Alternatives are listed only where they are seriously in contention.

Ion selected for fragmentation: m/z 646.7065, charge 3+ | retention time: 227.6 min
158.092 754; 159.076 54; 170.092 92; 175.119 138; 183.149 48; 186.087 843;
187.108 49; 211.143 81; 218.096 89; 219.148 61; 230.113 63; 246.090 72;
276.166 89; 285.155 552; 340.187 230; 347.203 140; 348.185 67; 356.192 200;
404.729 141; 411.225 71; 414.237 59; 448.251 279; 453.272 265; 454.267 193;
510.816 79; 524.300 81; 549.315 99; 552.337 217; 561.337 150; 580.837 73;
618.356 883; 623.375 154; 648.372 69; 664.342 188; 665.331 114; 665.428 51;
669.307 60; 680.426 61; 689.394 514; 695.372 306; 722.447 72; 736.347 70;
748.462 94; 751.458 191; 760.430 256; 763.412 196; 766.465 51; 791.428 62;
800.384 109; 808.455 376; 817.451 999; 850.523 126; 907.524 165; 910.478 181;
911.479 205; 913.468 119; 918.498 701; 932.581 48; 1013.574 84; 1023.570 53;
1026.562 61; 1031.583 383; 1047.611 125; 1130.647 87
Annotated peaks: 175.12: y1, 276.17: y2, 347.20: y3, 448.25: y4, 561.34: y5, 618.36: y6, 689.39: y7, 760.43: y8, 817.45: y9, 918.50: y10, 1031.58: y11, 1130.65: y12, 186.09: b2, 285.16: b3, 356.19: b4, 695.37: b7, 808.46: b8, 907.52: b9, 1013.57: y11-H2O, 158.09: a2, 159.08: int. TG, 183.15: int. PL-CO, 211.14: int. PL, 230.11: int. TGA, 340.19: int. PLE, 411.23: int. APLE, 453.27: int. PLEL, 552.34: int. PLELV
Matches:
1. (cam)-GAVAPLELVLTGAAGLTATR: leaning, 65%

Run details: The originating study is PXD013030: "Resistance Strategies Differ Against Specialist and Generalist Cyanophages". Sample details: organism: Synechococcus; treatment: cyanophage infection. enzyme=trypsin. Which instrument and fragmentation? Q Exactive and HCD.